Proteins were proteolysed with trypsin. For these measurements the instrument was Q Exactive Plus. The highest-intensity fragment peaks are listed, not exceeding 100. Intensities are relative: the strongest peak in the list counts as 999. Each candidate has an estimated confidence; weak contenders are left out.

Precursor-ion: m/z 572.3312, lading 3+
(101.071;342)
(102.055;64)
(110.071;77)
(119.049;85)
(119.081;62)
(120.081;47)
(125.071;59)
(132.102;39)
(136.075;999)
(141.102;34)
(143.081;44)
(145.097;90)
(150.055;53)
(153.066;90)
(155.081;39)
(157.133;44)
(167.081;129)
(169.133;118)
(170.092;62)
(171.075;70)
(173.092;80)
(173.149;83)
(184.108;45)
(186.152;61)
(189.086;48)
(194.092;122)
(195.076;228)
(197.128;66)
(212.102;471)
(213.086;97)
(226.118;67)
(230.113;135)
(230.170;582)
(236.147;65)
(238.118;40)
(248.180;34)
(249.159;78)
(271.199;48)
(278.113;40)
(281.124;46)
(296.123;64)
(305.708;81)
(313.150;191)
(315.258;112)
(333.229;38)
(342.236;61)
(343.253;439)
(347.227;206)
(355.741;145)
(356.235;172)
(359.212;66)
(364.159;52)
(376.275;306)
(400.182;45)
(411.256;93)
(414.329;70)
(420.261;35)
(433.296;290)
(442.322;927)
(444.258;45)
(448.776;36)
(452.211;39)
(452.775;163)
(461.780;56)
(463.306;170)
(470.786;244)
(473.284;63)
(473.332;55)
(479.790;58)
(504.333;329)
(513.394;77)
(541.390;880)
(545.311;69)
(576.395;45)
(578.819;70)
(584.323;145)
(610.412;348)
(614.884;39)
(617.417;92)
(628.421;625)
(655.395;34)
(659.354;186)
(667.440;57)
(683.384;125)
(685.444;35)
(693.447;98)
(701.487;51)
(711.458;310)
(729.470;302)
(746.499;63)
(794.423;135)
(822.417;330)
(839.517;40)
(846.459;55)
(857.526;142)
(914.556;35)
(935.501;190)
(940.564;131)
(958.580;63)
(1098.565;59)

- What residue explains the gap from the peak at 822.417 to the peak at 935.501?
  The step is 113.084; leucine or isoleucine (L/I) has residue mass 113.084 and matches it.

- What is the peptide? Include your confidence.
  #1 [TMT6plex]-SLDGGYLYIAGK[TMT6plex] | 98%

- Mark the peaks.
  136.075 → Y immonium
230.170 → whole tag
822.417 → b6
504.333 → y3
376.275 → y1
433.296 → y2
935.501 → b7
659.354 → b5
584.323 → b4-H2O
794.423 → a6
617.417 → y4
545.311 → b3
1098.565 → b8
278.113 → GGY internal